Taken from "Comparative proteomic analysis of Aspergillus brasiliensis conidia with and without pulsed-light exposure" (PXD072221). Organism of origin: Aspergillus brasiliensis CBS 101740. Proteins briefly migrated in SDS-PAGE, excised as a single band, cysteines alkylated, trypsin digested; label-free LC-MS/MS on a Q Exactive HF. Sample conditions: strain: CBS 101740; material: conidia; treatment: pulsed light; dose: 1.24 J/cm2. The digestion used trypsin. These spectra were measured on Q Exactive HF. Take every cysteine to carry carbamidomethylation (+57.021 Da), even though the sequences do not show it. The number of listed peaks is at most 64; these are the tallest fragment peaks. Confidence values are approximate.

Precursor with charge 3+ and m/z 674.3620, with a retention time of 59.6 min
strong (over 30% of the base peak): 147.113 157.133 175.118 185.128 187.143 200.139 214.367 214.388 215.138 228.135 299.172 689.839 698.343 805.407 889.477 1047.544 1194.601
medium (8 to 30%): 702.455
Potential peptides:
1. AINITLNSFGTELSKQER (prob. 90%)
Theoretical neutral mass: 2020.0589 Da; Mass error: +2.6 ppm; Bonds covered: 8 of 17; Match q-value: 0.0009; Protein match: V-type proton ATPase subunit (ASPBRDRAFT_203601, A0A1L9UW14); Position in protein: 220-237; Species: Aspergillus brasiliensis
Explained peaks: a2 (157.133) | y14²⁺ (805.407) | y1 (175.118) | b2 (185.128) | y9 (1047.544) | b3 (299.172) | int IN-CO (200.139) | y12²⁺ (698.343) | y10 (1194.601) | int IT (215.138) | y7 (889.477) | int IT-CO (187.143) | int IN (228.135) | y12-NH3²⁺ (689.839)